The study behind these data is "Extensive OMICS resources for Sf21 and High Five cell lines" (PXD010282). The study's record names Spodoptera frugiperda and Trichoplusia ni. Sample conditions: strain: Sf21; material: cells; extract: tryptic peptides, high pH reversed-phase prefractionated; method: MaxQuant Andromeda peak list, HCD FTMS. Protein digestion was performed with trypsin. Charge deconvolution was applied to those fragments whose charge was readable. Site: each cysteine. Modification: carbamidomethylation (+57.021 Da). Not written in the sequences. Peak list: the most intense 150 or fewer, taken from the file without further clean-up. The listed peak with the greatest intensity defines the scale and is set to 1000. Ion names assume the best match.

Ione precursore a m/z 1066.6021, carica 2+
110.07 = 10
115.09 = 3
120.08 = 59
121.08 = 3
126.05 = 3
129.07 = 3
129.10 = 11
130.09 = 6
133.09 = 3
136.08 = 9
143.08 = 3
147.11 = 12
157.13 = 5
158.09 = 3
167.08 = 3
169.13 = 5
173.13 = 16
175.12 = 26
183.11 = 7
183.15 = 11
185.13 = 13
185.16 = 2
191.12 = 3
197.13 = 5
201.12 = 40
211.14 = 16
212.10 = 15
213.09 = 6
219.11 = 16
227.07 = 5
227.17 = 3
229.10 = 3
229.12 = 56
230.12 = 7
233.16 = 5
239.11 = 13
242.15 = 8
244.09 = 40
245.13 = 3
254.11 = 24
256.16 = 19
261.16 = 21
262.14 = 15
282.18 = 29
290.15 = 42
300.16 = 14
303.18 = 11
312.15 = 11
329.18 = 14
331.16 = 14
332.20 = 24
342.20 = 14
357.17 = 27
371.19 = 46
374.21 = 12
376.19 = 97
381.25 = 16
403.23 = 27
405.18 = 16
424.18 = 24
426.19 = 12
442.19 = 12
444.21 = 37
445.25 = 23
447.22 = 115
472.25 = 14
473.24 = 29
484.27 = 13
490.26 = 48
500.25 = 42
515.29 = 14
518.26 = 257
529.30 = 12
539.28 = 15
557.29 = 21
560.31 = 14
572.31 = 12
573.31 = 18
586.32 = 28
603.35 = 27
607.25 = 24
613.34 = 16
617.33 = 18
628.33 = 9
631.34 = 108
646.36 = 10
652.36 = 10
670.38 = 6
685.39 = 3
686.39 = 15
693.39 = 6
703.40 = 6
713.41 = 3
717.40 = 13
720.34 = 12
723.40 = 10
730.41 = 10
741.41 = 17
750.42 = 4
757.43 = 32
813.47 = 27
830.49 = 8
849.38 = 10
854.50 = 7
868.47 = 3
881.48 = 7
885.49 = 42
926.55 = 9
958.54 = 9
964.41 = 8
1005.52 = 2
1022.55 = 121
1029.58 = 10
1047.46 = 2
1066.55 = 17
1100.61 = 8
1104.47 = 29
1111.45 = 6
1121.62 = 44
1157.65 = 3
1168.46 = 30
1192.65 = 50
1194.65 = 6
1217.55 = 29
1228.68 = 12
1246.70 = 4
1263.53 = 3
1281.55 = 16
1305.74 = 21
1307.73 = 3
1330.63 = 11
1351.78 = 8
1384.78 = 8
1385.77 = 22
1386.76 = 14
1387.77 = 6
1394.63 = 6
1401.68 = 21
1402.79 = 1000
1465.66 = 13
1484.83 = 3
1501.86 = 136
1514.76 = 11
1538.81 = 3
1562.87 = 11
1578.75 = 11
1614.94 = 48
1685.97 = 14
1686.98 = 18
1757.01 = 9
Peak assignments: y1 +R (175.12), y3 +GA (303.18), y4 +A (374.21), y5 +A (445.25), y6 +Q (573.31), y7 +L (686.39), y8 +A (757.43), y9 +Q (885.49), y10 +H (1022.55), y11 +V (1121.62), y12 +A (1192.65), y13 +L (1305.74), y14 +P (1402.79), y15 +V (1501.86), y16 +L (1614.94), y17 +A (1685.97), y18 +A (1757.01), b2 +DL (229.12), b3 +F (376.19), b4 +A (447.22), b5 +A (518.26), b6 +L (631.34), b7 +V (730.41), y1-NH3 (158.09), y9-NH3 (868.47), y10-NH3 (1005.52), y14-NH3 (1385.77), y14-NH3++ (693.39), y15-NH3 (1484.83), b5-H2O (500.25), b6-H2O (613.34), a2 (201.12), a5 (490.26), a6 (603.35), internal-AA-CO (115.09), internal-AG (129.07), internal-AA (143.08), internal-AL-CO (157.13), internal-VP-CO (169.13), internal-PL-CO (183.15), internal-AL (185.13), internal-FA-CO (191.12), internal-VP (197.13), internal-PL (211.14), internal-FA (219.11), internal-LF-CO (233.16), internal-LQ (242.15), internal-AAL (256.16), internal-LF (261.16), internal-PLA (282.18), internal-FAA (290.15), internal-LFA (332.20), internal-ALVP (381.25), internal-LFAA (403.23), internal-PLAVHQ (646.36), imm(H) (110.07), imm(F) (120.08), imm(F) isotope (121.08), b2 isotope (230.12), y14-NH3 isotope (1386.76), y14-NH3 2nd isotope (1387.77), y17 isotope (1686.98)
Peptide call: DLFAALVPLAVHQALQAAGAR, 99%
Calculated mass: 2131.1902 Da
Mass error: -0.3 ppm
Backbone bonds with an ion: 18 of 20
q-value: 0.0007
Precursor neutral mass: 2131.190 Da